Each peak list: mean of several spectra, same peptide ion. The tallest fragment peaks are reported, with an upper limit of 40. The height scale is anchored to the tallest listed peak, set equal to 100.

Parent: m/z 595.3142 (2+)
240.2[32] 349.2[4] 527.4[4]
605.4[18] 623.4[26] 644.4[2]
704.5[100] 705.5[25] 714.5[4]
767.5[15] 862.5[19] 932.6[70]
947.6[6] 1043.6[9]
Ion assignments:
- 704.5: y6
- 932.6: y8 +DI
- 623.4: b6
- 767.5: b8 +GS
- 1043.6: b10 +LY
- 240.2: b3-H2O
- 605.4: b6-H2O
- 862.5: b9-H2O
- 705.5: y6 isotope
Best hit: GSIDIHGSLYK
Confidence in the match: 99%
PTMs: none
Monoisotopic mass: 1188.6139 Da
Explained intensity: 94%

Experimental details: The sample analysed here came from Zea mays. Ion dissociation was performed by HCD. The fragment scans are low resolution (about ±0.5 m/z).